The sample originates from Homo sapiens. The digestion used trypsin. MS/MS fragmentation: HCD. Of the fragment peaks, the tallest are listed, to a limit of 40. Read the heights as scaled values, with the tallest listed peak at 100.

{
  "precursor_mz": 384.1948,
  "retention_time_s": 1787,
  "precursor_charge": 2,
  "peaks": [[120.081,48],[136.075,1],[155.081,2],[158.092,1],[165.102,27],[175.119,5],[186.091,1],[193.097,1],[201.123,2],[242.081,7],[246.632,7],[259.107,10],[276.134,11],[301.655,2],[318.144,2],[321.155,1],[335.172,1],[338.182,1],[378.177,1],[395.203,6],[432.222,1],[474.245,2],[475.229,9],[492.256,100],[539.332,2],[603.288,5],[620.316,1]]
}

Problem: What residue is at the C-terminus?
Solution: R, arginine.

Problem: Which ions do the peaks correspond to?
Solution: 175.119 -> y1 | 338.182 -> y2 | 395.203 -> y3 | 492.256 -> y4 | 246.632 -> y4(2+) | 620.316 -> y5 | 276.134 -> b2 | 158.092 -> y1-17 | 321.155 -> y2-17 | 378.177 -> y3-17 | 474.245 -> y4-18 | 475.229 -> y4-17 | 603.288 -> y5-17 | 259.107 -> b2-17 | 155.081 -> int. PG | 318.144 -> int. PGY | 120.081 -> immonium F | 136.075 -> immonium Y

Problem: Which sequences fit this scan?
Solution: FQPGYR
Confidence in the match: very high